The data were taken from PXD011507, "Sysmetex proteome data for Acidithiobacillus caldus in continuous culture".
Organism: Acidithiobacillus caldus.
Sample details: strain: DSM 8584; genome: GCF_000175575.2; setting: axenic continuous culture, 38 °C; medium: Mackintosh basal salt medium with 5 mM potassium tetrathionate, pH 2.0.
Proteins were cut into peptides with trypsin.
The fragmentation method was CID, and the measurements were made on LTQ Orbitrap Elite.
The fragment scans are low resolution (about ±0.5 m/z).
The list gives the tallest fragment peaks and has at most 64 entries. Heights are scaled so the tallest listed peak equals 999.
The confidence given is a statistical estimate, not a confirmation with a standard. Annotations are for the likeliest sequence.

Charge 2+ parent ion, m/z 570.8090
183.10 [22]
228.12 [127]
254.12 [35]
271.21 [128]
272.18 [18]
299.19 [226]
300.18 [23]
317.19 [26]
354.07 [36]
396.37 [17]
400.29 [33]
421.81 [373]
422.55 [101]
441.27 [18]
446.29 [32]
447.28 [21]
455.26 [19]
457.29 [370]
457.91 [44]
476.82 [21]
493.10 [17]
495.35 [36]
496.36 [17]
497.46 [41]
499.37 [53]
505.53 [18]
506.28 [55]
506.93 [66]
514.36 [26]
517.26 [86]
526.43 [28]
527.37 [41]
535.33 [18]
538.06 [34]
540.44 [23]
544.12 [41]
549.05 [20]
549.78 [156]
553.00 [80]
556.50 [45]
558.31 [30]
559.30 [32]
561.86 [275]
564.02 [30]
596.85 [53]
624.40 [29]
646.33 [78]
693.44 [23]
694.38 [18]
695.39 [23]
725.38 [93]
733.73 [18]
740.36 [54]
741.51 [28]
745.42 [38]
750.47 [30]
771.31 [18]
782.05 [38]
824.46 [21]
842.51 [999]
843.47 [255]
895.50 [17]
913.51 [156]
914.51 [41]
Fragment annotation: 317.19 is y3 +AAR; 446.29 is y4 +E; 517.26 is y5 +A; 646.33 is y6 +E; 745.42 is y7 +V; 842.51 is y8 +P; 421.81 is y8^2; 913.51 is y9 +A; 457.29 is y9^2; 506.93 is y10^2 +V; 228.12 is b3 +AGV; 299.19 is b4 +A; 495.35 is b6 +PV; 624.40 is b7 +E; 695.39 is b8 +A; 499.37 is y5-H2O; 271.21 is a4; 561.86 is precursor-H2O^2; 843.47 is y8 iso1; 914.51 is y9 iso1
Candidate peptides:
1) AGVAPVEAEAAR	0.99
Modified residues: none; Theoretical neutral mass: 1139.5935 Da; Mass error: +8.7 ppm; Matched intensity: 69%; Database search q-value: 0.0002; Source protein: Protein GrpE (grpE, A0A1E7YX74); Position in protein: 119-130; Protein's organism: Acidithiobacillus caldus; Precursor neutral mass: 1139.603 Da